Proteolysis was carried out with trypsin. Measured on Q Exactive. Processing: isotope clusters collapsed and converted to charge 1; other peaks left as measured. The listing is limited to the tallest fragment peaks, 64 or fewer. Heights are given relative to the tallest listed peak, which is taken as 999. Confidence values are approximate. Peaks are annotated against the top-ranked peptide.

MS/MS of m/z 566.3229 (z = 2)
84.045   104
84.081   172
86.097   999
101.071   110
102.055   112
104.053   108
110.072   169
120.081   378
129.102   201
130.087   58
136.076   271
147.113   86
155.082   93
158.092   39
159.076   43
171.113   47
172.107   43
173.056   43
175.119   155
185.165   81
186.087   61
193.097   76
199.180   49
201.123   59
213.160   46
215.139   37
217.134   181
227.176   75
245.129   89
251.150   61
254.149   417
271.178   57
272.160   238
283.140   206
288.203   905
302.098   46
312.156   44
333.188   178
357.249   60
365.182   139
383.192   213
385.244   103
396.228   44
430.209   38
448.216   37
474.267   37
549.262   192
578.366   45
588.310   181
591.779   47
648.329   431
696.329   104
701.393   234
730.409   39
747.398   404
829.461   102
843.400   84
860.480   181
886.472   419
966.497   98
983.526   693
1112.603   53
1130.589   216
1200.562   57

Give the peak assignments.
86.097 (imm L/I), 158.092 (y1-NH3), 159.076 (b2), 175.119 (y1), 254.149 (b3-H2O), 272.160 (b3), 333.188 (y3), 357.249 (a4), 385.244 (b4), 430.209 (y4-H2O), 448.216 (y4), 549.262 (y5), 648.329 (y6), 747.398 (y7), 860.480 (y8)

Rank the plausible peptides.
ASLLVVTDTGR
P(correct): 99%
Other contenders: n/a